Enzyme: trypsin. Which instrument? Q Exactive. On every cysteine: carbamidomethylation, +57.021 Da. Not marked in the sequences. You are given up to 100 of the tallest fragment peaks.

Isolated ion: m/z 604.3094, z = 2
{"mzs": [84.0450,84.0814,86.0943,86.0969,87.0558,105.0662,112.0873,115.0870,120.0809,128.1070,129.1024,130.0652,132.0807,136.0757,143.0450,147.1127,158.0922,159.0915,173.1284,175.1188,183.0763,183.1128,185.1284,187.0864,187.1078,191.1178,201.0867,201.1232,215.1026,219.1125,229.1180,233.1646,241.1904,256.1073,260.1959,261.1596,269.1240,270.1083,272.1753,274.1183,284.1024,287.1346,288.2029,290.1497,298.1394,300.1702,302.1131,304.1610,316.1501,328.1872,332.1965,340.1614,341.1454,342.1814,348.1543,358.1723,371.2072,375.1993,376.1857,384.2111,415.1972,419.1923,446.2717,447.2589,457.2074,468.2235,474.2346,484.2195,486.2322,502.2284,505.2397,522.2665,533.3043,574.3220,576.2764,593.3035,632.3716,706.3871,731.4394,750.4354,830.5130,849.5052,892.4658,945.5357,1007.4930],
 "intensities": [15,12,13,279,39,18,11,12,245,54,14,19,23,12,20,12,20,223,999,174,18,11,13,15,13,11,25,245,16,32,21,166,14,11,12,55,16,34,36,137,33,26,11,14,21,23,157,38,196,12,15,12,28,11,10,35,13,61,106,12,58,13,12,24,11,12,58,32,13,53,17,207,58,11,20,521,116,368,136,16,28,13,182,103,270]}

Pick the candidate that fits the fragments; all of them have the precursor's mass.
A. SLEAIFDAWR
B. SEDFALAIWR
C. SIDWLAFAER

C, sequence SIDWLAFAER. Looking at matched b and y ions, we get 3 for A, 1 for B and 11 for C.

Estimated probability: 0.99
Fragment matches: 173.1284 [a2] | 593.3035 [y5] | 706.3871 [y6] | 86.0969 [imm. L/I] | 1007.4930 [y8] | 201.1232 [b2] | 120.0809 [imm. F] | 159.0915 [imm. W] | 522.2665 [y4] | 316.1501 [b3] | 892.4658 [y7] | 175.1188 [y1] | 302.1131 [internal DW] | 274.1183 [internal DW-CO] | 375.1993 [y3] | 474.2346 [a4] | 415.1972 [internal IDW] | 502.2284 [b4] | 304.1610 [y2] | 272.1753 [internal WL-CO] | 358.1723 [y3-NH3] | 484.2195 [b4-H2O] | 219.1125 [internal AF] | 287.1346 [y2-NH3] | 201.0867 [internal AE] | 300.1702 [internal WL] | 298.1394 [b3-H2O] | 229.1180 [internal ID] | 576.2764 [y5-NH3] | 158.0922 [y1-NH3] | 183.0763 [internal AE-H2O] | 505.2397 [y4-NH3] | 332.1965 [internal LAF] | 84.0450 [imm. E-H2O] | 290.1497 [internal AFA] | 185.1284 [internal LA] | 419.1923 [internal AFAE] | 486.2322 [internal DWLA] | 371.2072 [internal WLA] | 112.0873 [imm. R-NH3] | 191.1178 [internal AF-CO] | 183.1128 [b2-H2O] | 348.1543 [internal FAE]
Probable second peptide in the scan: FLDVVVSALSR, 2+, precursor 603.35. Ions: 261.1596 [b2] | 376.1857 [b3] | 446.2717 [y4] | 533.3043 [y5] | 574.3220 [b5] | 632.3716 [y6] | 731.4394 [y7] | 830.5130 [y8] | 945.5357 [y9]